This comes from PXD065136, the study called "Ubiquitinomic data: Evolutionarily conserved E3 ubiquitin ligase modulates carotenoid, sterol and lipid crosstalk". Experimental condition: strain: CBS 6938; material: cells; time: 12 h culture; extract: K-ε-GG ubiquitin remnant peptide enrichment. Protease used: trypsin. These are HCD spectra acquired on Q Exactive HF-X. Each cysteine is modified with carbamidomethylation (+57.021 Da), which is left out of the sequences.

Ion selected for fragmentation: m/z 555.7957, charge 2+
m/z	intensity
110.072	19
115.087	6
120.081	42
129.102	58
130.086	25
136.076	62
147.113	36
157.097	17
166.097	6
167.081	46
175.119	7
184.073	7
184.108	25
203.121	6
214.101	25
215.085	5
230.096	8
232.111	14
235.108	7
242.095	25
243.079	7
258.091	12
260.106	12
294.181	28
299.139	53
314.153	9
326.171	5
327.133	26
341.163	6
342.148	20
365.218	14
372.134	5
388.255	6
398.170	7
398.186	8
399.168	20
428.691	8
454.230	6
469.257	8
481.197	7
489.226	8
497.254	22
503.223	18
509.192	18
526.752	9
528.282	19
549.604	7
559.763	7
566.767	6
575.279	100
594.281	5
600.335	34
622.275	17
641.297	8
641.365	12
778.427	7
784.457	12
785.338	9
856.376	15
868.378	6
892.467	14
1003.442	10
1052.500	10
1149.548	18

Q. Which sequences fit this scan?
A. YYAIPDLQK [confident]

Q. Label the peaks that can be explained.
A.
147.113: y(1)
388.255: y(3)
600.335: y(5)
784.457: y(7)
327.133: b(2)
398.170: b(3)
129.102: y(1)-H2O
130.086: y(1)-NH3
299.139: a(2)
326.171: internal IPD
454.230: internal PDLQ
136.076: imm Y

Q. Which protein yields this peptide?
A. Heat shock protein (A0A0F7SVV0), residues 522 to 530.